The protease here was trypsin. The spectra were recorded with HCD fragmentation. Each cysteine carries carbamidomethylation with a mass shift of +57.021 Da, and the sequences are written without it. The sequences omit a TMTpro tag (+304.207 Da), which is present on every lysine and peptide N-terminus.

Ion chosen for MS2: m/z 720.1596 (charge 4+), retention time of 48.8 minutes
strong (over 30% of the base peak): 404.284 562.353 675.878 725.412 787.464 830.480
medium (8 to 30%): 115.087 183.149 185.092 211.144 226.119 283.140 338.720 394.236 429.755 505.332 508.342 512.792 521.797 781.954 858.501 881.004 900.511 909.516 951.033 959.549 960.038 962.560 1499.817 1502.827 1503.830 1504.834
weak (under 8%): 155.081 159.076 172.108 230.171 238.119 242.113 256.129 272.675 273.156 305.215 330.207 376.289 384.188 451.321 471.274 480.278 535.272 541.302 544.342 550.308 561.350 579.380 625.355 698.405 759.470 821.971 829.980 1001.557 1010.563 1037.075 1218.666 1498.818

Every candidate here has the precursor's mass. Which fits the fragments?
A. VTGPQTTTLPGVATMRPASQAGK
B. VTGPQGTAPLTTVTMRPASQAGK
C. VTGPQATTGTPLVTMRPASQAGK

C fits best. The counts of b and y ions that match are 10 for A, 11 for B and 20 for C.

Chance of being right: 99%
Marked peaks:
int. GP	155.081
int. TG	159.076
int. PL-28	183.149
int. PL	211.144
int. PQ	226.119
int. TGP-18	238.119
int. TGP	256.129
int. GPQ	283.140
tag ion	305.215
a1	376.289
int. TGPQ	384.188
b1	404.284
y1	451.321
b2	505.332
y2	508.342
b3-18	544.342
b3	562.353
y3	579.380
y9(2+)	625.355
y10(2+)	675.878
int. PLVTMR	698.405
y11(2+)	725.412
a5	759.470
y12(2+)	781.954
b5	787.464
y13-17(2+)	821.971
y13(2+)	830.480
b6	858.501
y14(2+)	881.004
y15-18(2+)	900.511
y15(2+)	909.516
y16-18(2+)	951.033
b7	959.549
y16(2+)	960.038
y7	962.560
y17-18(2+)	1001.557
y17(2+)	1010.563
y18-18(2+)	1037.075
b10	1218.666